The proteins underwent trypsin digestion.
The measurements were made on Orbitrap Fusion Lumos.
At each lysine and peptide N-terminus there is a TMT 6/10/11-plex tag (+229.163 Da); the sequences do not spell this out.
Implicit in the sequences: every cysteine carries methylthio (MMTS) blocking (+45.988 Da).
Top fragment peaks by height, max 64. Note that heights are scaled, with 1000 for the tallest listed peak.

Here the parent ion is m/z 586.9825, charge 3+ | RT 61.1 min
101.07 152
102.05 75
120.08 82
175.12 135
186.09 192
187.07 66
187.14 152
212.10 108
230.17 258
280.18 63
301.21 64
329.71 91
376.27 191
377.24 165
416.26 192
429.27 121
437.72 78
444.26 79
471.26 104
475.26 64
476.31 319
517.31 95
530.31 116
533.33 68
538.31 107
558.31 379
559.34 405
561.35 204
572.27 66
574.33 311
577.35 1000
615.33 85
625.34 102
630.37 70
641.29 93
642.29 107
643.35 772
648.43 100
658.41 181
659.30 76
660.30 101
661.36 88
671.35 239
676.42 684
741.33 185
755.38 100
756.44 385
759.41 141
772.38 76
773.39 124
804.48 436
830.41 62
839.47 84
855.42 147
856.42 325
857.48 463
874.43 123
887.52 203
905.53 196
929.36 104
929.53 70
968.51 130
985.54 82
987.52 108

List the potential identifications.
FVTVQTIS[Phospho]GTGALR (prob. 99%)

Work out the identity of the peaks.
101.07 = immonium Q; 120.08 = immonium F; 175.12 = y1; 230.17 = intact tag; 377.24 = b1; 416.26 = y4; 476.31 = b2; 517.31 = y5; 559.34 = b3-H2O; 574.33 = y6; 577.35 = b3; 643.35 = y7-H3PO4; 648.43 = a4; 658.41 = b4-H2O; 676.42 = b4; 741.33 = y7; 756.44 = y8-H3PO4; 804.48 = b5; 857.48 = y9-H3PO4; 887.52 = b6-H2O; 905.53 = b6; 985.54 = y10-H3PO4

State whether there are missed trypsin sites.
The peptide contains none.

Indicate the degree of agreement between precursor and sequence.
The theoretical m/z is 586.9833, which gives an error of -1.3 ppm.